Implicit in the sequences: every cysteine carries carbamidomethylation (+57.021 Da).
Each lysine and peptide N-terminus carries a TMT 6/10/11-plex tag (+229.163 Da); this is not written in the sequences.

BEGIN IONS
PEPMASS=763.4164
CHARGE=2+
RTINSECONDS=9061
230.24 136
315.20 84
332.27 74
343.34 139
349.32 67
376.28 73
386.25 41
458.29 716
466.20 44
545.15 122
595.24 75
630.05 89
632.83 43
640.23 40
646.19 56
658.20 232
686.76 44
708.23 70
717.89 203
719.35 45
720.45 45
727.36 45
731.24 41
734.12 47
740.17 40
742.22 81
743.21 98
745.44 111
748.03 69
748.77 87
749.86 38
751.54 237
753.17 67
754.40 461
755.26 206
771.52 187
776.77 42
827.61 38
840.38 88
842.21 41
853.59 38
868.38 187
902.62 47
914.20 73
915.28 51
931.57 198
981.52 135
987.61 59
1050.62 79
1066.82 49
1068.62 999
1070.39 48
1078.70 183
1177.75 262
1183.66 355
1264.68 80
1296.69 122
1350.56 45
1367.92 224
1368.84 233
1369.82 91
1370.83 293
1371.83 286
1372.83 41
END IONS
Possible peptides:
* LDSLLCFVSSR, 99%
Mods: only the fixed ones; Formula: C64[13C]4H113N16[15N]O20S; Theoretical neutral mass: 1524.8173 Da; Mass error: +0.6 ppm; Explained intensity: 49%; Backbone bonds with an ion: 9 of 10; Protein match: Hydrocephalus-inducing protein (PAPYR_1595, A0ABQ8UX09); Residues: 2006-2016; Measured neutral mass: 1524.818 Da
What each peak is:
315.20,a1
332.27,y3-NH3
343.34,b1
349.32,y3
458.29,b2
595.24,y5
754.40,prec-H2O²⁺
771.52,b5
868.38,y7
931.57,b6
981.52,y8
1068.62,y9
1078.70,b7
1177.75,b8
1183.66,y10
1264.68,b9

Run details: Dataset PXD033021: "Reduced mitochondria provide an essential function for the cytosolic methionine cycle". Sample origin: Paratrimastix pyriformis. Sample conditions: material: cells; tmt channels: differential centrifugation subcellular fractions (LOPIT). Peptides were generated by digestion with trypsin. Spectra were recorded on Orbitrap Fusion using CID fragmentation. Fragment m/z values are accurate only to about 0.5.